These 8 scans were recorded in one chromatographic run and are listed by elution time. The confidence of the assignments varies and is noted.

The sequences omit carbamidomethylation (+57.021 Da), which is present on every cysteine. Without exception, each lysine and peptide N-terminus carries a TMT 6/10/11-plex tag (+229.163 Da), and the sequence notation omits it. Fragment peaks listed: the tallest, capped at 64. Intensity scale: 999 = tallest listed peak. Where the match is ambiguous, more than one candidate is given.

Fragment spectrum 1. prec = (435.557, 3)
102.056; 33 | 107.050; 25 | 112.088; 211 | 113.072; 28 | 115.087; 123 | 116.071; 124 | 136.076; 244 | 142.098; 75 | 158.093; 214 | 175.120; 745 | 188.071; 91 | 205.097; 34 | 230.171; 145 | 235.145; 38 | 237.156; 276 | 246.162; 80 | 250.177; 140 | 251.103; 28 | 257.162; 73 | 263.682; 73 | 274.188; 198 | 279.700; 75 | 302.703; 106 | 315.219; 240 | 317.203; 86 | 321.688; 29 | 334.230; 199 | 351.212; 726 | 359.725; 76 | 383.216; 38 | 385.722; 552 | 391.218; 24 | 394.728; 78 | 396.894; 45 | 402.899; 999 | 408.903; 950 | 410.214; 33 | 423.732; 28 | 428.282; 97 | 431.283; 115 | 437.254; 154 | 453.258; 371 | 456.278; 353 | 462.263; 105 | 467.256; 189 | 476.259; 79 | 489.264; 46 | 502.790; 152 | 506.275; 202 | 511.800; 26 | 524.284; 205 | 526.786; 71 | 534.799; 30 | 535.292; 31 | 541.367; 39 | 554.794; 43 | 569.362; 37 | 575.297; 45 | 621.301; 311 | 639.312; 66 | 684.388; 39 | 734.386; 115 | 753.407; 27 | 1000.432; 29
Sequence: SRLDS(ph)YVR
Certainty: 99%
Could also be: none close
Modifications: phosphorylation on S5
Neutral mass: 1303.649 Da
Order not fixed by the main ion series: L3-D4
Peak annotations:
102.056; 33 "unknown" | 107.050; 25 "unknown" | 112.088; 211 "immonium R-NH3" | 113.072; 28 "unknown" | 115.087; 123 "unknown" | 116.071; 124 "unknown" | 136.076; 244 "immonium Y" | 142.098; 75 "unknown" | 158.093; 214 "y1-NH3+" | 175.120; 745 "y1+" | 188.071; 91 "unknown" | 205.097; 34 "unknown" | 230.171; 145 "whole tag" | 235.145; 38 "unknown" | 237.156; 276 "b2++" | 246.162; 80 "unknown" | 250.177; 140 "unknown" | 251.103; 28 "unknown" | 257.162; 73 "y2-NH3+" | 263.682; 73 "unknown" | 274.188; 198 "y2+" | 279.700; 75 "unknown" | 302.703; 106 "unknown" | 315.219; 240 "unknown" | 317.203; 86 "b1+" | 321.688; 29 "unknown" | 334.230; 199 "unknown" | 351.212; 726 "b4++" | 359.725; 76 "unknown" | 383.216; 38 "unknown" | 385.722; 552 "b5-H3PO4++" | 391.218; 24 "unknown" | 394.728; 78 "unknown" | 396.894; 45 "unknown" | 402.899; 999 "p-H3PO4+++" | 408.903; 950 "unknown" | 410.214; 33 "unknown" | 423.732; 28 "unknown" | 428.282; 97 "unknown" | 431.283; 115 "unknown" | 437.254; 154 "y3+" | 453.258; 371 "unknown" | 456.278; 353 "b2-NH3+" | 462.263; 105 "unknown" | 467.256; 189 "b6-H3PO4++" | 476.259; 79 "unknown" | 489.264; 46 "unknown" | 502.790; 152 "unknown" | 506.275; 202 "y4-H3PO4+" | 511.800; 26 "unknown" | 524.284; 205 "unknown" | 526.786; 71 "unknown" | 534.799; 30 "unknown" | 535.292; 31 "unknown" | 541.367; 39 "unknown" | 554.794; 43 "unknown" | 569.362; 37 "b3-NH3+" | 575.297; 45 "unknown" | 621.301; 311 "y5-H3PO4+" | 639.312; 66 "unknown" | 684.388; 39 "b4-NH3+" | 734.386; 115 "y6-H3PO4+" | 753.407; 27 "unknown" | 1000.432; 29 "unknown"

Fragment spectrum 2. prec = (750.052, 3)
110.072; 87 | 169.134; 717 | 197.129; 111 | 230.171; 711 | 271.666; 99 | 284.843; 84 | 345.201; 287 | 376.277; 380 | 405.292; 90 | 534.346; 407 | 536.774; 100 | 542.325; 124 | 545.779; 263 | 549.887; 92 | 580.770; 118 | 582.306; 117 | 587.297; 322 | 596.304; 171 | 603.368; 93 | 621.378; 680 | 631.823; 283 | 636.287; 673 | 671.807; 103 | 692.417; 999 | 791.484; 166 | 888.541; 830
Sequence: RSS(ph)FSEGQTAPVASGTK
Certainty: 55%
Could also be: RS(ph)SFSEGQTAPVASGTK, 45%
Positional isomers that this scan does not fully resolve.
Neutral mass: 2247.134 Da
Peak annotations (top candidate):
110.072; 87 "unknown" | 169.134; 717 "int(PV-CO)" | 197.129; 111 "int(PV)" | 230.171; 711 "whole tag" | 271.666; 99 "b3-H3PO4++" | 284.843; 84 "unknown" | 345.201; 287 "b4-H3PO4++" | 376.277; 380 "y1+" | 405.292; 90 "unknown" | 534.346; 407 "y3+" | 536.774; 100 "unknown" | 542.325; 124 "b3-H3PO4+" | 545.779; 263 "b8-H3PO4++" | 549.887; 92 "unknown" | 580.770; 118 "unknown" | 582.306; 117 "unknown" | 587.297; 322 "unknown" | 596.304; 171 "b9-H3PO4++" | 603.368; 93 "y4-H2O+" | 621.378; 680 "y4+" | 631.823; 283 "b10-H3PO4++" | 636.287; 673 "b9-H2O++" | 671.807; 103 "b10-H2O++" | 692.417; 999 "y5+" | 791.484; 166 "y6+" | 888.541; 830 "y7+"

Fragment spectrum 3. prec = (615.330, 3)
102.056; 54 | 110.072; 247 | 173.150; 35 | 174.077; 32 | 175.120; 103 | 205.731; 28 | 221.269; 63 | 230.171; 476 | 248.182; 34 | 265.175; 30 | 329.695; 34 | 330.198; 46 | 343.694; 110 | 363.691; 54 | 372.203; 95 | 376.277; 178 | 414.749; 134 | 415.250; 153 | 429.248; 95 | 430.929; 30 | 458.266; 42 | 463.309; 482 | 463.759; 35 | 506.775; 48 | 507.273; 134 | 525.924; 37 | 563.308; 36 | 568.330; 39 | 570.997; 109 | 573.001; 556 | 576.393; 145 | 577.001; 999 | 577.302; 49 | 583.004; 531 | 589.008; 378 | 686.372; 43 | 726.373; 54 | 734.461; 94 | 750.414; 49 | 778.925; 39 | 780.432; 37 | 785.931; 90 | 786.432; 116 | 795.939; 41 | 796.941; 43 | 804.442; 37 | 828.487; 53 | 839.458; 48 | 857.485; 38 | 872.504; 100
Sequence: GRNEGLSS(ph)GTLSK
Certainty: 50%
Could also be: GRNEGLS(ph)SGTLSK, 45%
Positional isomers that this scan does not fully resolve.
Neutral mass: 1842.968 Da
Peak annotations (top candidate):
102.056; 54 "immonium E" | 110.072; 247 "unknown" | 173.150; 35 "unknown" | 174.077; 32 "unknown" | 175.120; 103 "unknown" | 205.731; 28 "unknown" | 221.269; 63 "unknown" | 230.171; 476 "whole tag" | 248.182; 34 "unknown" | 265.175; 30 "unknown" | 329.695; 34 "unknown" | 330.198; 46 "unknown" | 343.694; 110 "b4++" | 363.691; 54 "b5-NH3++" | 372.203; 95 "b5++" | 376.277; 178 "y1+" | 414.749; 134 "unknown" | 415.250; 153 "unknown" | 429.248; 95 "unknown" | 430.929; 30 "unknown" | 458.266; 42 "unknown" | 463.309; 482 "y2+" | 463.759; 35 "unknown" | 506.775; 48 "b8-H3PO4++" | 507.273; 134 "unknown" | 525.924; 37 "unknown" | 563.308; 36 "unknown" | 568.330; 39 "unknown" | 570.997; 109 "unknown" | 573.001; 556 "unknown" | 576.393; 145 "y3+" | 577.001; 999 "unknown" | 577.302; 49 "unknown" | 583.004; 531 "unknown" | 589.008; 378 "unknown" | 686.372; 43 "unknown" | 726.373; 54 "b5-NH3+" | 734.461; 94 "y5+" | 750.414; 49 "unknown" | 778.925; 39 "unknown" | 780.432; 37 "unknown" | 785.931; 90 "unknown" | 786.432; 116 "unknown" | 795.939; 41 "unknown" | 796.941; 43 "unknown" | 804.442; 37 "unknown" | 828.487; 53 "unknown" | 839.458; 48 "b6-NH3+" | 857.485; 38 "unknown" | 872.504; 100 "unknown"

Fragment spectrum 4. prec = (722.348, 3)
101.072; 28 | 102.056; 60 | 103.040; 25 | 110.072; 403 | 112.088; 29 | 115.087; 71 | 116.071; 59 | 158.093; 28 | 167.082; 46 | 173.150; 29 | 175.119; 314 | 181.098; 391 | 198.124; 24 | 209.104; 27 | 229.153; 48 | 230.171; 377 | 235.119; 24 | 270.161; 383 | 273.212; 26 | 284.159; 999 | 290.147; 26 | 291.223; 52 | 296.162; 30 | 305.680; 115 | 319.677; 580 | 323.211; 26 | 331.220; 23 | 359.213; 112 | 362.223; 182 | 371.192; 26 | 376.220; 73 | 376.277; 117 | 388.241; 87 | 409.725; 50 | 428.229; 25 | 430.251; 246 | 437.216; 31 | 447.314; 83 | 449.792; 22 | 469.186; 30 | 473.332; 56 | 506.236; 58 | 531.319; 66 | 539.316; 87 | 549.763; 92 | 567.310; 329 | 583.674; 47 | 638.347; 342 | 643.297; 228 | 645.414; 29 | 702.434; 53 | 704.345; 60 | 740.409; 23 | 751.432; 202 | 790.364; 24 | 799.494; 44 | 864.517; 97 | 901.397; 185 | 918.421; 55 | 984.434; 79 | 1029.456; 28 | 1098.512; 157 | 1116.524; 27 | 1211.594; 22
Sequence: LNQS(ph)DSIEDPNSPAGRR
Certainty: 70%
Could also be: LNQSDS(ph)IEDPNSPAGRR, 20%
Positional isomers that this scan does not fully resolve.
Neutral mass: 2164.022 Da
Peak annotations (top candidate):
101.072; 28 "immonium Q" | 102.056; 60 "immonium E" | 103.040; 25 "unknown" | 110.072; 403 "unknown" | 112.088; 29 "immonium R-NH3" | 115.087; 71 "unknown" | 116.071; 59 "unknown" | 158.093; 28 "y1-NH3+" | 167.082; 46 "unknown" | 173.150; 29 "unknown" | 175.119; 314 "y1+" | 181.098; 391 "unknown" | 198.124; 24 "unknown" | 209.104; 27 "unknown" | 229.153; 48 "unknown" | 230.171; 377 "whole tag" | 235.119; 24 "unknown" | 270.161; 383 "y5-NH3++" | 273.212; 26 "unknown" | 284.159; 999 "unknown" | 290.147; 26 "unknown" | 291.223; 52 "unknown" | 296.162; 30 "unknown" | 305.680; 115 "unknown" | 319.677; 580 "unknown" | 323.211; 26 "unknown" | 331.220; 23 "y2+" | 359.213; 112 "unknown" | 362.223; 182 "unknown" | 371.192; 26 "unknown" | 376.220; 73 "unknown" | 376.277; 117 "unknown" | 388.241; 87 "y3+" | 409.725; 50 "unknown" | 428.229; 25 "unknown" | 430.251; 246 "unknown" | 437.216; 31 "unknown" | 447.314; 83 "unknown" | 449.792; 22 "unknown" | 469.186; 30 "unknown" | 473.332; 56 "unknown" | 506.236; 58 "unknown" | 531.319; 66 "unknown" | 539.316; 87 "y5-NH3+" | 549.763; 92 "y10++" | 567.310; 329 "unknown" | 583.674; 47 "unknown" | 638.347; 342 "unknown" | 643.297; 228 "unknown" | 645.414; 29 "unknown" | 702.434; 53 "unknown" | 704.345; 60 "unknown" | 740.409; 23 "unknown" | 751.432; 202 "unknown" | 790.364; 24 "unknown" | 799.494; 44 "unknown" | 864.517; 97 "unknown" | 901.397; 185 "unknown" | 918.421; 55 "unknown" | 984.434; 79 "unknown" | 1029.456; 28 "unknown" | 1098.512; 157 "y10+" | 1116.524; 27 "unknown" | 1211.594; 22 "y11+"

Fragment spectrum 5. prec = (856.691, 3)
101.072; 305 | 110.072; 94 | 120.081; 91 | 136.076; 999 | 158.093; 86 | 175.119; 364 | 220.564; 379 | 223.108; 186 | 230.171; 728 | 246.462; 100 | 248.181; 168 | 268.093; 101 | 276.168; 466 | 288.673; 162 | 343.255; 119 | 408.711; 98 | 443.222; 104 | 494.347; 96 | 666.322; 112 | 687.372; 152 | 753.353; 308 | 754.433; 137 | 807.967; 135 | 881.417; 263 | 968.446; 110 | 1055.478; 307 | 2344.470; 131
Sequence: LM(ox)S(ph)QESYSDM(ox)SSQSFNETR
Certainty: 90%
Could also be: none close
Modifications: oxidation on M2, phosphorylation on S3 and oxidation on M10
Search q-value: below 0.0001
Neutral mass: 2567.051 Da
Order not fixed by the main ion series: M2-M10, F15-E17
Peak annotations:
101.072; 305 "immonium Q" | 110.072; 94 "unknown" | 120.081; 91 "immonium F" | 136.076; 999 "immonium Y" | 158.093; 86 "y1-NH3+" | 175.119; 364 "y1+" | 220.564; 379 "unknown" | 223.108; 186 "unknown" | 230.171; 728 "whole tag" | 246.462; 100 "unknown" | 248.181; 168 "unknown" | 268.093; 101 "unknown" | 276.168; 466 "y2+" | 288.673; 162 "unknown" | 343.255; 119 "b1+" | 408.711; 98 "unknown" | 443.222; 104 "unknown" | 494.347; 96 "unknown" | 666.322; 112 "y5+" | 687.372; 152 "b4-H3PO4+" | 753.353; 308 "y6+" | 754.433; 137 "unknown" | 807.967; 135 "unknown" | 881.417; 263 "y7+" | 968.446; 110 "y8+" | 1055.478; 307 "y9+" | 2344.470; 131 "unknown"

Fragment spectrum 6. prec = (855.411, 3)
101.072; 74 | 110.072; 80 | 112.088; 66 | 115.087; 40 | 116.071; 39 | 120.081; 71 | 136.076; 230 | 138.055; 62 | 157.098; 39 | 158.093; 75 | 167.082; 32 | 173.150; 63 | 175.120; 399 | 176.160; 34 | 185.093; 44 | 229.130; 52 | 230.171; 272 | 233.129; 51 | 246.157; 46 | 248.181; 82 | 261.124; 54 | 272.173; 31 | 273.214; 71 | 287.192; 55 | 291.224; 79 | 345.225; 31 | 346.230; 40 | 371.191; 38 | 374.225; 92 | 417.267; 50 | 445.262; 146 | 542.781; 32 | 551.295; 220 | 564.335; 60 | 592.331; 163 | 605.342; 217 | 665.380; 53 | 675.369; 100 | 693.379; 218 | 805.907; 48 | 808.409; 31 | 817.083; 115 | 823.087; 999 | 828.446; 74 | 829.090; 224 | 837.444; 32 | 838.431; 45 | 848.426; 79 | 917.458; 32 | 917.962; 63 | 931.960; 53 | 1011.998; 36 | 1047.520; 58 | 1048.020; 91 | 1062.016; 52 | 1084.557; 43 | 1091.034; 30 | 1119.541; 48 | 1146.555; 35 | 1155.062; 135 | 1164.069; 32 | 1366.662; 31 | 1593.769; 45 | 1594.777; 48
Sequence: GSAFTYPSQQS(ph)PRNEPYVAR
Certainty: 85%
Could also be: GSAFTYPS(ph)QQSPRNEPYVAR, 10%
Positional isomers that this scan does not fully resolve.
Modifications: phosphorylation on S11
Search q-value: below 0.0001
Neutral mass: 2563.211 Da
Order not fixed by the main ion series: Y6-S11, P12-R13, N14-E15, P16-Y17
Peak annotations (top candidate):
101.072; 74 "immonium Q" | 110.072; 80 "unknown" | 112.088; 66 "immonium R-NH3" | 115.087; 40 "unknown" | 116.071; 39 "unknown" | 120.081; 71 "immonium F" | 136.076; 230 "immonium Y" | 138.055; 62 "unknown" | 157.098; 39 "int(PS-CO)" | 158.093; 75 "y1-NH3+" | 167.082; 32 "int(PS-H2O)" | 173.150; 63 "unknown" | 175.120; 399 "y1+" | 176.160; 34 "unknown" | 185.093; 44 "int(PS)" | 229.130; 52 "y2-NH3+" | 230.171; 272 "whole tag" | 233.129; 51 "int(YP-CO)" | 246.157; 46 "y2+" | 248.181; 82 "unknown" | 261.124; 54 "int(YP)" | 272.173; 31 "unknown" | 273.214; 71 "unknown" | 287.192; 55 "b1+" | 291.224; 79 "unknown" | 345.225; 31 "y3+" | 346.230; 40 "a2+" | 371.191; 38 "unknown" | 374.225; 92 "b2+" | 417.267; 50 "a3+" | 445.262; 146 "b3+" | 542.781; 32 "y9-NH3++" | 551.295; 220 "y9++" | 564.335; 60 "a4+" | 592.331; 163 "b4+" | 605.342; 217 "y5+" | 665.380; 53 "a5+" | 675.369; 100 "b5-H2O+" | 693.379; 218 "b5+" | 805.907; 48 "y14-H3PO4++" | 808.409; 31 "unknown" | 817.083; 115 "unknown" | 823.087; 999 "unknown" | 828.446; 74 "unknown" | 829.090; 224 "unknown" | 837.444; 32 "unknown" | 838.431; 45 "b6-H2O+" | 848.426; 79 "y7+" | 917.458; 32 "unknown" | 917.962; 63 "unknown" | 931.960; 53 "unknown" | 1011.998; 36 "unknown" | 1047.520; 58 "unknown" | 1048.020; 91 "unknown" | 1062.016; 52 "unknown" | 1084.557; 43 "y9-NH3+" | 1091.034; 30 "unknown" | 1119.541; 48 "unknown" | 1146.555; 35 "unknown" | 1155.062; 135 "unknown" | 1164.069; 32 "unknown" | 1366.662; 31 "unknown" | 1593.769; 45 "unknown" | 1594.777; 48 "unknown"

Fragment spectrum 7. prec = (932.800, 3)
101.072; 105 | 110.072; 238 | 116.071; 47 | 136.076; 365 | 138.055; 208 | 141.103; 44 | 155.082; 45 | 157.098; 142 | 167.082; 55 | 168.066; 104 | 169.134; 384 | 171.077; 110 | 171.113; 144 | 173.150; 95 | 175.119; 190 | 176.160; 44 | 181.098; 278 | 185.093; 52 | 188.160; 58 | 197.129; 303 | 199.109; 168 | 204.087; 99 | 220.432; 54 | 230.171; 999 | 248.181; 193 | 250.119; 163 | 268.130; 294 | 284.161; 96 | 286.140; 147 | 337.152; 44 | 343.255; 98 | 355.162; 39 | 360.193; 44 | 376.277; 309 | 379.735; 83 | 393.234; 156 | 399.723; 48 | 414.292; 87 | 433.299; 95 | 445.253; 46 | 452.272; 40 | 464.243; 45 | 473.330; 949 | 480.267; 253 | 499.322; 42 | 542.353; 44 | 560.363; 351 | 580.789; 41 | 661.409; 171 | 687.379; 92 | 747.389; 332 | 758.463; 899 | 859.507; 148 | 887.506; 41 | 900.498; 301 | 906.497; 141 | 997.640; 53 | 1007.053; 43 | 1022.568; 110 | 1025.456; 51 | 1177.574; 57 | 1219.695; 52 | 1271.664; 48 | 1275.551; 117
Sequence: YSPTS(ph)PTYSPTSPVYTPTSPK
Certainty: 80%
Could also be: YSPT(ph)SPTYSPTSPVYTPTSPK, 15%
Positional isomers that this scan does not fully resolve.
Neutral mass: 2795.378 Da
Peak annotations (top candidate):
101.072; 105 "unknown" | 110.072; 238 "unknown" | 116.071; 47 "unknown" | 136.076; 365 "immonium Y" | 138.055; 208 "unknown" | 141.103; 44 "unknown" | 155.082; 45 "unknown" | 157.098; 142 "int(SP-CO)" | 167.082; 55 "int(SP-H2O)" | 168.066; 104 "unknown" | 169.134; 384 "int(PV-CO)" | 171.077; 110 "unknown" | 171.113; 144 "int(PT-CO)" | 173.150; 95 "unknown" | 175.119; 190 "unknown" | 176.160; 44 "unknown" | 181.098; 278 "int(PT-H2O)" | 185.093; 52 "int(SP)" | 188.160; 58 "unknown" | 197.129; 303 "int(PV)" | 199.109; 168 "int(PT)" | 204.087; 99 "unknown" | 220.432; 54 "unknown" | 230.171; 999 "whole tag" | 248.181; 193 "unknown" | 250.119; 163 "unknown" | 268.130; 294 "int(SPT-H2O)" | 284.161; 96 "int(SPV)" | 286.140; 147 "int(SPT)" | 337.152; 44 "unknown" | 343.255; 98 "unknown" | 355.162; 39 "unknown" | 360.193; 44 "int(PVY)" | 376.277; 309 "y1+" | 379.735; 83 "y5++" | 393.234; 156 "b1+" | 399.723; 48 "unknown" | 414.292; 87 "unknown" | 433.299; 95 "unknown" | 445.253; 46 "unknown" | 452.272; 40 "a2+" | 464.243; 45 "unknown" | 473.330; 949 "y2+" | 480.267; 253 "b2+" | 499.322; 42 "unknown" | 542.353; 44 "y3-H2O+" | 560.363; 351 "y3+" | 580.789; 41 "unknown" | 661.409; 171 "y4+" | 687.379; 92 "unknown" | 747.389; 332 "b5-H3PO4+" | 758.463; 899 "y5+" | 859.507; 148 "y6+" | 887.506; 41 "unknown" | 900.498; 301 "unknown" | 906.497; 141 "unknown" | 997.640; 53 "unknown" | 1007.053; 43 "unknown" | 1022.568; 110 "y7+" | 1025.456; 51 "b7-H2O+" | 1177.574; 57 "unknown" | 1219.695; 52 "unknown" | 1271.664; 48 "unknown" | 1275.551; 117 "b9-H2O+"

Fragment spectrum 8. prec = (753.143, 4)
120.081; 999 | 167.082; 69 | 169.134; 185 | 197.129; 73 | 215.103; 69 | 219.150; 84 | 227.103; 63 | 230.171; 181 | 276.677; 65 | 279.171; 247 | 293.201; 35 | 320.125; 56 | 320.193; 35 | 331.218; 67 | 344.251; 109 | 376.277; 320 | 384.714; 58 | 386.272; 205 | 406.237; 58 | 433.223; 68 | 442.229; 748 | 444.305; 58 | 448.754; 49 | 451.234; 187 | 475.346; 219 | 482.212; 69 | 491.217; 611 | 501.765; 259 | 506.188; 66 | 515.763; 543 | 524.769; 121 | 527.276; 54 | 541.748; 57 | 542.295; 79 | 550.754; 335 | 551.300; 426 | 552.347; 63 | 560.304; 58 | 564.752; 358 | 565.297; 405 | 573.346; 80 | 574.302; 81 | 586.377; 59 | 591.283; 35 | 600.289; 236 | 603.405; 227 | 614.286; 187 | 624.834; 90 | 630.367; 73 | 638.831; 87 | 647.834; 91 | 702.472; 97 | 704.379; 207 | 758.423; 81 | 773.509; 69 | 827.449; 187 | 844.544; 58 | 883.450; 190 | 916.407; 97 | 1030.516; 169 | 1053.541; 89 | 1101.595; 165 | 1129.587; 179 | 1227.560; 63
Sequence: TIEGQS(ph)PEPVFGDADVDVAAVQVK
Certainty: 99%
Could also be: none close
Modifications: phosphorylation on S6
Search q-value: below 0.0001
Neutral mass: 3008.543 Da
Order not fixed by the main ion series: S6-V18
Peak annotations:
120.081; 999 "immonium F" | 167.082; 69 "unknown" | 169.134; 185 "unknown" | 197.129; 73 "unknown" | 215.103; 69 "unknown" | 219.150; 84 "unknown" | 227.103; 63 "unknown" | 230.171; 181 "whole tag" | 276.677; 65 "unknown" | 279.171; 247 "unknown" | 293.201; 35 "unknown" | 320.125; 56 "int(FGD)" | 320.193; 35 "unknown" | 331.218; 67 "b1+" | 344.251; 109 "unknown" | 376.277; 320 "y1+" | 384.714; 58 "unknown" | 386.272; 205 "unknown" | 406.237; 58 "unknown" | 433.223; 68 "unknown" | 442.229; 748 "unknown" | 444.305; 58 "b2+" | 448.754; 49 "unknown" | 451.234; 187 "unknown" | 475.346; 219 "y2+" | 482.212; 69 "unknown" | 491.217; 611 "unknown" | 501.765; 259 "unknown" | 506.188; 66 "unknown" | 515.763; 543 "unknown" | 524.769; 121 "unknown" | 527.276; 54 "unknown" | 541.748; 57 "unknown" | 542.295; 79 "unknown" | 550.754; 335 "unknown" | 551.300; 426 "unknown" | 552.347; 63 "unknown" | 560.304; 58 "unknown" | 564.752; 358 "unknown" | 565.297; 405 "unknown" | 573.346; 80 "b3+" | 574.302; 81 "unknown" | 586.377; 59 "y3-NH3+" | 591.283; 35 "unknown" | 600.289; 236 "unknown" | 603.405; 227 "y3+" | 614.286; 187 "unknown" | 624.834; 90 "unknown" | 630.367; 73 "b4+" | 638.831; 87 "unknown" | 647.834; 91 "unknown" | 702.472; 97 "y4+" | 704.379; 207 "unknown" | 758.423; 81 "b5+" | 773.509; 69 "y5+" | 827.449; 187 "b6-H3PO4+" | 844.544; 58 "y6+" | 883.450; 190 "unknown" | 916.407; 97 "unknown" | 1030.516; 169 "unknown" | 1053.541; 89 "b8-H3PO4+" | 1101.595; 165 "unknown" | 1129.587; 179 "unknown" | 1227.560; 63 "unknown"

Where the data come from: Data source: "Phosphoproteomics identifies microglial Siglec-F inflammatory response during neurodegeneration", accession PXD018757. The analysed material came from Mus musculus. Phosphoproteomics of mouse models of neurodegeneration (CK-p25, 5XFAD, Tau P301S) in hippocampus and cortex, compared with wild-type or control mice. TMT-multiplexed peptides were enriched for phosphotyrosine, MAPK/CDK substrate motifs or global phosphopeptides. The sample: method: TMT labelled, phosphopeptide enrichment, LC-MS/MS. Digest: trypsin. Frag. method: HCD.